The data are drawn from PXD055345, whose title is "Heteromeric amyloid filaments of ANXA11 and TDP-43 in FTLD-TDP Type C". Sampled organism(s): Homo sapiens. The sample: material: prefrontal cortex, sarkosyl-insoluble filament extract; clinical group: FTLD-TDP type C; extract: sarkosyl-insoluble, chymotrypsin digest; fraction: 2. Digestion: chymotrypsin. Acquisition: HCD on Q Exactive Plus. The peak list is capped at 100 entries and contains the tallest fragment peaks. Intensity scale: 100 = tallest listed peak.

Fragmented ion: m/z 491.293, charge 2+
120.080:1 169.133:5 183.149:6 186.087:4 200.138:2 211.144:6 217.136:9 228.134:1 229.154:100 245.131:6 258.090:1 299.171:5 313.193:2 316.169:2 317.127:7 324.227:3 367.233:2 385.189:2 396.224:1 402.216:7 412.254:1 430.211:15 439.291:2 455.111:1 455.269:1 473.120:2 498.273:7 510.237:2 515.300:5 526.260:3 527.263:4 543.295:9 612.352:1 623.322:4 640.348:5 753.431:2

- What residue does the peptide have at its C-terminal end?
  The residue is leucine or isoleucine (L/I).

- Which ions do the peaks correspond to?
  229.154: y2 +PL, 439.291: y4 +PL, 245.131: b2 +IM, 316.169: b3 +A, 430.211: b4 +N, 543.295: b5 +I, 640.348: b6 +P, 753.431: b7 +L, 211.144: y2-H2O, 324.227: y3-H2O, 623.322: b6-NH3, 217.136: a2, 402.216: a4, 515.300: a5, 612.352: a6, 186.087: internal AN, 200.138: internal NI-CO, 228.134: internal NI, 299.171: internal ANI, 317.127: internal MAN, 396.224: internal ANIP

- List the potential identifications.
  IMANIPLPL (high, 99%)

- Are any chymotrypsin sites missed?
  Missed sites: 0.

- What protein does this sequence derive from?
  Sodium/potassium-transporting ATPase subunit alpha-3 (ATP1A3, P13637), residues 784 to 792.

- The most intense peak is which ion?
  m/z 229.154 is identified as y2, representing the last 2 residues (PL), charge 1+.

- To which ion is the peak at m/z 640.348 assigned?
  It is b6 at m/z 640.348: the first 6 residues (IMANIP), charge 1+.